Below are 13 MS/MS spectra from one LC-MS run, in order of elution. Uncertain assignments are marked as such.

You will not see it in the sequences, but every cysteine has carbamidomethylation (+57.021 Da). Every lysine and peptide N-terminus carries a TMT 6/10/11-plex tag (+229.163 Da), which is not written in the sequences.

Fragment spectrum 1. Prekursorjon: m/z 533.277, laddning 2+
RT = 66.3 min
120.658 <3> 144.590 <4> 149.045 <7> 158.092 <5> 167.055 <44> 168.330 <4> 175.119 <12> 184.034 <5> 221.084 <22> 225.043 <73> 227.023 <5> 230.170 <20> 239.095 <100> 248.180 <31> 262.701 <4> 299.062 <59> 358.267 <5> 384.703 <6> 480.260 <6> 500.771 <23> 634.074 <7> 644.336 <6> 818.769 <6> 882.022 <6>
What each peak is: -
Peptide call: unidentified

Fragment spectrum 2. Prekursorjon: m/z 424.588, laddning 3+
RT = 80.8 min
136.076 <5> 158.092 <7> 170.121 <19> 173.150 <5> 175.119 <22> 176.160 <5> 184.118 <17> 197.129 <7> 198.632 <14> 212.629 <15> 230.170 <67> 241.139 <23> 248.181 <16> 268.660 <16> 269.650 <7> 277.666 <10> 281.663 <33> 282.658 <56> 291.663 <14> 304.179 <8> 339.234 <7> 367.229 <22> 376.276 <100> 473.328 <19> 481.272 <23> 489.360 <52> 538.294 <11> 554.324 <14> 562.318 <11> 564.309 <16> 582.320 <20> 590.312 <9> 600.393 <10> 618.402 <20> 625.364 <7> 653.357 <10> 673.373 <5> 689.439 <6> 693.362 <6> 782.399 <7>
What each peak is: 376.276 y1 +K, 489.360 y2 +L, 618.402 y3 +E, 689.439 y4 +A, 367.229 b1 +H, 184.118 b1(2+), 212.629 b2(2+) +G, 481.272 b3 +G, 241.139 b3(2+), 582.320 b4 +T, 291.663 b4(2+), 653.357 b5 +A, 782.399 b6 +E, 600.393 y3-18, 564.309 b4-18, 282.658 b4-18(2+), 339.234 a1, 554.324 a4, 625.364 a5, 230.170 cleaved tag
Peptide call: HGGTAELK isolated at M+1
Conf.: good

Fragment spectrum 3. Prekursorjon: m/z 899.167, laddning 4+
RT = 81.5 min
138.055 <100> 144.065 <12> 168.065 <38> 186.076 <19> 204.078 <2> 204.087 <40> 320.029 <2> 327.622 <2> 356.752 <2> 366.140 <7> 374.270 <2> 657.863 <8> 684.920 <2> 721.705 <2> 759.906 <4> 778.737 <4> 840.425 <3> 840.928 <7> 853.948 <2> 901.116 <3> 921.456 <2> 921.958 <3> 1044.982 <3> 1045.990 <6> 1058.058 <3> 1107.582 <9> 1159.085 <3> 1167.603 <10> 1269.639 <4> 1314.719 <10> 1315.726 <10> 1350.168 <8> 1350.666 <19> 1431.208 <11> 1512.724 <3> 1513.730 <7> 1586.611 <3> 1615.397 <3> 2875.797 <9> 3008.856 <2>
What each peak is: -
Peptide call: unassigned

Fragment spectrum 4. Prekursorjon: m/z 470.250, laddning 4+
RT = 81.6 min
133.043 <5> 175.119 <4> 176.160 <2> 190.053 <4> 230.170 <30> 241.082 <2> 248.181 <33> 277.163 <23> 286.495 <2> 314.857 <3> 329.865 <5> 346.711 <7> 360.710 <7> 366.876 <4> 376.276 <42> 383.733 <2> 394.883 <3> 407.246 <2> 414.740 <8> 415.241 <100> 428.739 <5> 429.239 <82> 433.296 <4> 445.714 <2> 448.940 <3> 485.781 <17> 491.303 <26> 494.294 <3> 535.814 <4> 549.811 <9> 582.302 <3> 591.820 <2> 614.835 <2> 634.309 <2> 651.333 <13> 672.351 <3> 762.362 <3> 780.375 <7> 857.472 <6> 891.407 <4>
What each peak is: -
Peptide call: no reliable match

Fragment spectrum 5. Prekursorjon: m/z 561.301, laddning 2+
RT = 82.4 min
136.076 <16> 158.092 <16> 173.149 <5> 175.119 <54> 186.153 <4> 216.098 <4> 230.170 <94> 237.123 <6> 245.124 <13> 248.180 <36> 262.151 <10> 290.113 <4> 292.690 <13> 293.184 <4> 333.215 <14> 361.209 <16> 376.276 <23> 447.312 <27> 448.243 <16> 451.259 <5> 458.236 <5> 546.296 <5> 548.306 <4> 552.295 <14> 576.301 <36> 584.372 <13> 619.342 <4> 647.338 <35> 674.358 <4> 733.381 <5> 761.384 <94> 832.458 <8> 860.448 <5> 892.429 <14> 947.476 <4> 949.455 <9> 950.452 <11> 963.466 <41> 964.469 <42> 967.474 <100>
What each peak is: 175.119 y1 +R, 448.243 y4 +SSV, 576.301 y5 +Q, 361.209 b1 +M, 546.296 b3 +GQ, 674.358 b4 +Q, 761.384 b5 +S, 947.476 b7 +SV, 158.092 y1-17, 333.215 a1, 733.381 a5, 552.295 prec-18(2+), 230.170 cleaved tag
Peptide call: MGQQSSVR
Conf.: tentative
Close rivals: MGQQSVSR (speculative)
The order of two neighbouring residues is in doubt.

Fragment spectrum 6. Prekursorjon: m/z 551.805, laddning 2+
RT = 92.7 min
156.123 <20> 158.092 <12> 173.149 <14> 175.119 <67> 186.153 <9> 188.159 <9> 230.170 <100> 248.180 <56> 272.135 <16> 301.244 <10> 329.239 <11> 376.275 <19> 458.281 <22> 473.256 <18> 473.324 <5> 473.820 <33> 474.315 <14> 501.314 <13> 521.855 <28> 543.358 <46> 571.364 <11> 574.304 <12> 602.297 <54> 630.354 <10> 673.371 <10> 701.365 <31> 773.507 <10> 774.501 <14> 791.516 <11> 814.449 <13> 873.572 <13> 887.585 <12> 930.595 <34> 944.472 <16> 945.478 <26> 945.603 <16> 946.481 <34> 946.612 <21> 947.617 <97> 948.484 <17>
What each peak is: 175.119 y1 +R, 501.314 y4 +VLN, 630.354 y5 +E, 473.256 b3 +GGE, 602.297 b4 +E, 701.365 b5 +V, 814.449 b6 +L, 158.092 y1-17, 272.135 y2-17, 574.304 a4, 673.371 a5, 230.170 cleaved tag
Peptide call: GGEEVLNR
Conf.: good

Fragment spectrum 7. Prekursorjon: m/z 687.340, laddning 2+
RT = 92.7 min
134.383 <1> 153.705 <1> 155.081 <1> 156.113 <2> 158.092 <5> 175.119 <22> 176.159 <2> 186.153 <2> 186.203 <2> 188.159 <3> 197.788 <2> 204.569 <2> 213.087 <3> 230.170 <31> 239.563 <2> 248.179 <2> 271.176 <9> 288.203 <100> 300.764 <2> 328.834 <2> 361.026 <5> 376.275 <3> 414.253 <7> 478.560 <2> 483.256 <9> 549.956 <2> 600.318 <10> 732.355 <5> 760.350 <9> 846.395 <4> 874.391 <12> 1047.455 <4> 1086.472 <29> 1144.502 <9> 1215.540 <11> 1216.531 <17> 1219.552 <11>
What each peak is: -
Peptide call: no reliable match

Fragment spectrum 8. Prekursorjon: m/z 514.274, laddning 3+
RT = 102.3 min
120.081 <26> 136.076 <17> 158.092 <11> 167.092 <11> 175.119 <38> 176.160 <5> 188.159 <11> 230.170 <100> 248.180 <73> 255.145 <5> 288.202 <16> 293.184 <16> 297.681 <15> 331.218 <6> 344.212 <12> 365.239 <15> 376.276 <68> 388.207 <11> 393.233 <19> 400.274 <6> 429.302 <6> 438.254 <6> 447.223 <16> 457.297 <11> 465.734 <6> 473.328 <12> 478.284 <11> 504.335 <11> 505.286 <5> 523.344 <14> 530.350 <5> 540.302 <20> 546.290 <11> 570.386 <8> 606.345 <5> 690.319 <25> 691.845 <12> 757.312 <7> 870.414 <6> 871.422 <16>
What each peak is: -
Peptide call: no confident match

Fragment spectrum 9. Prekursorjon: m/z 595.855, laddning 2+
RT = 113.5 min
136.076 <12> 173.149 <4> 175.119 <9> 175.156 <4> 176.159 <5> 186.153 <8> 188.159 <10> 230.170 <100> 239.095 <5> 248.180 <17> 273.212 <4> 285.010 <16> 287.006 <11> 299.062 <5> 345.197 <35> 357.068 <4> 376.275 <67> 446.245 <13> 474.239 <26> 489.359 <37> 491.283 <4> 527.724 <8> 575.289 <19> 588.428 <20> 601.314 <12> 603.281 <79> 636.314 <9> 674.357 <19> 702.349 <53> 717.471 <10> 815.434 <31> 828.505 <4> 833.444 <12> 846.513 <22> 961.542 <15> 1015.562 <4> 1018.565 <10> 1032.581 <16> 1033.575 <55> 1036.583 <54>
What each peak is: -
Peptide call: unknown

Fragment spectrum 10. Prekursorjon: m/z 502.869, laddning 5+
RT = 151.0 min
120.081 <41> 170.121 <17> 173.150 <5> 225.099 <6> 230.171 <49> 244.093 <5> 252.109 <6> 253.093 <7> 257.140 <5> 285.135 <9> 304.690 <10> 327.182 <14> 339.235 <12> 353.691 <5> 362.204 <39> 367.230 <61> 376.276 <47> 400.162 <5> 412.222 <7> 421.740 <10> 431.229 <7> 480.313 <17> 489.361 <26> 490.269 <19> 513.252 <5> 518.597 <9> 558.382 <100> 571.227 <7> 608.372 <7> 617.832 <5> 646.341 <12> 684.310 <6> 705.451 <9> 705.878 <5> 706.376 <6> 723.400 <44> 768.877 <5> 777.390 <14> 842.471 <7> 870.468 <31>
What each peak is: -
Peptide call: no peptide assigned

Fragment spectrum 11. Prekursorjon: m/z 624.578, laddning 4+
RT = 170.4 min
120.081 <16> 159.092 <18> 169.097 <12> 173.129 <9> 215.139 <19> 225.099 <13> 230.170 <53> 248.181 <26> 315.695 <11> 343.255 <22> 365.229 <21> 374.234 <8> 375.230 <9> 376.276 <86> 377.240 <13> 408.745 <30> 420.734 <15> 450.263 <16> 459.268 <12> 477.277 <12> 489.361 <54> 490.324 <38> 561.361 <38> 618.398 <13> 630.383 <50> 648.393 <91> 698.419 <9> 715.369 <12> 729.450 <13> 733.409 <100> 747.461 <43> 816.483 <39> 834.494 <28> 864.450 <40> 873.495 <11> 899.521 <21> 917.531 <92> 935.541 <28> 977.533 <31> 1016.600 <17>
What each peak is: 376.276 y1 +K, 489.361 y2 +I, 618.398 y3 +E, 343.255 b1 +L, 490.324 b2 +F, 733.409 b4 +QD, 864.450 b5 +M, 977.533 b6 +L, 715.369 b10(2+), 120.081 imm F, 159.092 imm W, 230.170 cleaved tag
Peptide call: LFQDMLHSIDWM(ox)DEIK
Conf.: good

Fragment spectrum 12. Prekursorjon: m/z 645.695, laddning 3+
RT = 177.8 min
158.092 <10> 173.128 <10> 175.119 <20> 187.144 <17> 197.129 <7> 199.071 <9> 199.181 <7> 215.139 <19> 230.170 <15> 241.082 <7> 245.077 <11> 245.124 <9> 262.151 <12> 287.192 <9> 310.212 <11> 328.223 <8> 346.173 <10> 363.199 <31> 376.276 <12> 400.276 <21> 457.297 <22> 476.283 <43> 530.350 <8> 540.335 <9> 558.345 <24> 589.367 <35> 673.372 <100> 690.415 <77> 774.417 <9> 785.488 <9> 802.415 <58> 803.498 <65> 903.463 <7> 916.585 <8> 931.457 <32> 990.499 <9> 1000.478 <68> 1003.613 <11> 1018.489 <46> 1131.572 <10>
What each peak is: -
Peptide call: no confident match

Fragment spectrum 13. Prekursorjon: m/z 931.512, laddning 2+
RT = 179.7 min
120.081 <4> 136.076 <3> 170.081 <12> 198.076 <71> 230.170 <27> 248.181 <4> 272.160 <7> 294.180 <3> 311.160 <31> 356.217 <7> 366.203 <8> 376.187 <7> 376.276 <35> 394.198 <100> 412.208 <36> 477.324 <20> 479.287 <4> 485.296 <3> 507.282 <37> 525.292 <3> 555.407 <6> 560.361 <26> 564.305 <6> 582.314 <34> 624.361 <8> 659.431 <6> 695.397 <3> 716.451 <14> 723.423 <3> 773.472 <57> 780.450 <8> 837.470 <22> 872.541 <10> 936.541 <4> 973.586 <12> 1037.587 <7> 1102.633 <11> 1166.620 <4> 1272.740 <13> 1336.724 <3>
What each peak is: -
Peptide call: no peptide assigned

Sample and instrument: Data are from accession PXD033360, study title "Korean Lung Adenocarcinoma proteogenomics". Sample species: Homo sapiens. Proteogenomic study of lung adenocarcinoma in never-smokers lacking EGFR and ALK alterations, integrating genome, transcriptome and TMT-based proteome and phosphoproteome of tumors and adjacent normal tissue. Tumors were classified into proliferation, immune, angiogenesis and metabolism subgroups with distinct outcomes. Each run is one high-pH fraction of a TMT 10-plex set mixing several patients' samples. Recorded for this sample: material: lung tissue; clinical group: never-smoker lung adenocarcinoma without EGFR or ALK alteration; extract: tryptic peptides, high-pH reversed-phase fraction, global proteome; fraction: 12. Peptides were generated by digestion with trypsin. Fragmentation by HCD; spectra measured on Q Exactive.